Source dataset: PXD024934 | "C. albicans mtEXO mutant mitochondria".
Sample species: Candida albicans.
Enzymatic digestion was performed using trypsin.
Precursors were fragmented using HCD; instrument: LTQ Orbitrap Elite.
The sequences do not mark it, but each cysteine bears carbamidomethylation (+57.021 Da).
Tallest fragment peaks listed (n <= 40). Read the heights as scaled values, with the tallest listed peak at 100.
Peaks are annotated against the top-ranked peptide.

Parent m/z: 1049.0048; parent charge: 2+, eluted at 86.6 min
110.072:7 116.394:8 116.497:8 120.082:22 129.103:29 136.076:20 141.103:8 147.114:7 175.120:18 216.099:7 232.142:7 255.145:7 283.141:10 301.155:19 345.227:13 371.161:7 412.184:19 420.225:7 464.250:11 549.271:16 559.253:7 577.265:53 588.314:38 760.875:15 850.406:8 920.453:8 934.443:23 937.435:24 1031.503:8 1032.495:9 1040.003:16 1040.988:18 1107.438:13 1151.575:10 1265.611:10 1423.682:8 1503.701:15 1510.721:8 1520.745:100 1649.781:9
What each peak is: 1520.745 y14; 577.265 b5; 588.314 y5; 937.435 y8; 120.082 immonium F; 301.155 b3; 175.120 y1; 1040.003 precursor-18^2; 549.271 a5; 760.875 y14^2; 1503.701 y14-17; 345.227 y3; 1265.611 y11; 1151.575 y10; 283.141 b3-18; 1649.781 y15; 850.406 y7; 1423.682 y13; 232.142 y2; 559.253 b5-18; 216.099 TN internal
Proposed peptide: KGDFEPGTNTISFDNELGR [99%]
PTMs: none
Molecular formula: C90H137N25O33
Intensity explained: 65%
Cleavages seen: 12 of 18
Organism: Candida albicans
Residues the ladder does not order: K1-D3, G7-T8, T10-I11, F13-D14, N15-E16